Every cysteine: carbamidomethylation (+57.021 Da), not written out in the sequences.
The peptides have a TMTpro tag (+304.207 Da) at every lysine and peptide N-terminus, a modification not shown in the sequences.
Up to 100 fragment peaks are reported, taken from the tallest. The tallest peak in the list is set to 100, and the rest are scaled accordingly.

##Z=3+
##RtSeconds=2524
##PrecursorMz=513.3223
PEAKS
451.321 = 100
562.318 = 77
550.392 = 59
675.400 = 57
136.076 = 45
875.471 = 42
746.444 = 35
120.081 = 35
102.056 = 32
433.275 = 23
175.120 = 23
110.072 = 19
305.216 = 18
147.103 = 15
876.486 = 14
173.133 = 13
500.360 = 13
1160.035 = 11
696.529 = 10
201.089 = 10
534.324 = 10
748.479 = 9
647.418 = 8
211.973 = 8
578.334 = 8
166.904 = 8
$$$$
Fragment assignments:
102.056	imm E
201.089	int(AE)
305.216	cleaved tag
433.275	b1
451.321	y1
534.324	a2
550.392	y2
562.318	b2
647.418	a3
675.400	b3
746.444	b4
875.471	b5
Possible peptides:
1. QELAELVK | high, 99%
Monoisotopic mass: 1536.9372 Da
Bond coverage: 7 of 7
From protein: Potassium channel subfamily T member 2 (Kcnt2, D3Z649)
Measured neutral mass: 1536.945 Da
Order not shown by the fragments: none

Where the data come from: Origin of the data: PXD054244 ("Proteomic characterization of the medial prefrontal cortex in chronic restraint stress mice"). The sample under study is from Mus musculus. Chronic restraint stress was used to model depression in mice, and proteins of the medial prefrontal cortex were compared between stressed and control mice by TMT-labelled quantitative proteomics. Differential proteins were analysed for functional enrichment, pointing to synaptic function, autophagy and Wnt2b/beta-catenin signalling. Conditions of this sample: material: medial prefrontal cortex. Proteolysis was carried out with trypsin. The mass spectrometer was Orbitrap Fusion Lumos.